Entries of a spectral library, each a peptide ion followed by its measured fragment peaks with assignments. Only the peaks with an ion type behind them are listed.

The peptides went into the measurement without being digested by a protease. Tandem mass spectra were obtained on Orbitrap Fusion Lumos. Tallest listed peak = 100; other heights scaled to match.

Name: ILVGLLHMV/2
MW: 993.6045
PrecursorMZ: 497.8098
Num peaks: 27
110.071 9 Imm-H
118.086 1 y1
129.102 2 VG-28 internal
157.097 1 VG internal
185.164 6 LV-28 internal
199.180 84 a2
213.159 2 LV internal
223.155 2 LH-28 internal
227.175 53 b2
241.110 1 HM-28 internal
249.126 2 y2
251.149 8 LH internal
269.106 10 HM internal
270.180 7 LVG internal
284.195 2 GLL internal
326.242 1 b3
355.269 3 a4
364.232 2 LLH internal
382.188 4 LHM internal
383.263 3 b4
386.184 50 y3
421.254 16 GLLH internal
495.272 2 LLHM internal
612.353 6 y5
669.373 57 y6
768.441 100 y7
881.524 28 y8
Chance of being right: 0.99

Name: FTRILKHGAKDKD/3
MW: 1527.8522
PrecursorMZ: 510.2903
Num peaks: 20
110.071 3 Imm-H
120.080 2 Imm-F
262.139 2 y2
372.187 1 GAKD internal
518.305 1 b4
603.398 2 a5
631.391 4 b5
633.318 9 y6
759.485 17 b6
770.376 16 y7
868.546 4 a7
878.532 17 b7-18
896.545 5 b7
953.566 1 b8
1024.603 2 b9
1152.695 2 b10
1249.711 4 b11-18
1377.795 3 b12-18
1395.813 39 b12
1528.854 100 parent
Chance of being right: 0.99

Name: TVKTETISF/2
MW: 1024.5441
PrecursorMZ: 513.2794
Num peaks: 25
120.081 36 Imm-F
166.086 86 y1
173.128 41 a2
201.123 14 b2
235.107 11 y2-18
253.117 100 y2
314.134 5 TET-18 internal
329.217 3 b3
330.680 3 b6(2+)
332.144 6 TET internal
359.191 3 KTE internal
430.265 5 b4
445.227 5 TETI internal
460.238 12 KTET internal
541.296 4 b5-18
559.308 8 b5
642.344 36 b6-18
660.354 55 b6
745.442 11 a7
755.428 25 b7-18
773.438 27 b7
807.421 7 y7-18
825.433 38 y7
842.456 13 b8-18
860.471 15 b8
Chance of being right: 0.99